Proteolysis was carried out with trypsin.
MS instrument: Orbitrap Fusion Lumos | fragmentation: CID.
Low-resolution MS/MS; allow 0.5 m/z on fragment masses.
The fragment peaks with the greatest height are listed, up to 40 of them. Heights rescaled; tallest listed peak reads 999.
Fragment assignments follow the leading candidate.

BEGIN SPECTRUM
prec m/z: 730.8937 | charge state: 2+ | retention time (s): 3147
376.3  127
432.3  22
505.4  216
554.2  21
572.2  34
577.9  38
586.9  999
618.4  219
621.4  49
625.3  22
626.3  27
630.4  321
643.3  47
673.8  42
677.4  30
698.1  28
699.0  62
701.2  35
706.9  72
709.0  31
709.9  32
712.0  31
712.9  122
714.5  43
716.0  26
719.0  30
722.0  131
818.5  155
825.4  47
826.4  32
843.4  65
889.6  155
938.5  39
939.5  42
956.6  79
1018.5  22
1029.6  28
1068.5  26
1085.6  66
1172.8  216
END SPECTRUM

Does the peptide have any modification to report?
Yes. Reportable: a TMT 6/10/11-plex tag on K12.

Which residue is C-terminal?
K = lysine.

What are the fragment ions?
376.3 = y1 | 505.4 = y2 | 554.2 = b6-H2O | 572.2 = b6 | 586.9 = y9²⁺ | 618.4 = y3 | 625.3 = b7-H2O | 626.3 = b7-NH3 | 630.4 = y10²⁺ | 643.3 = b7 | 714.5 = y4-NH3 | 722.0 = precursor-H2O²⁺ | 818.5 = y5 | 825.4 = b9-H2O | 843.4 = b9 | 889.6 = y6 | 938.5 = b10-H2O | 939.5 = b10-NH3 | 956.6 = b10 | 1068.5 = b11-NH3 | 1085.6 = b11 | 1172.8 = y9

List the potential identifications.
NSSPGEASLLEK[+229.1629]
Estimated confidence: firm

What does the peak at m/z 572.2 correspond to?
The ion b6 gives the peak at m/z 572.2; it corresponds to the first 6 residues (NSSPGE), charge 1+.

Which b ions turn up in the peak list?
b6, b7, b9, b10 and b11.

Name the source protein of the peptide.
Nucleolar protein 8 (NOL8, Q76FK4), residues 1097 to 1108.

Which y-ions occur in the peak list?
y1, y2, y3, y5, y6, y9 and y10.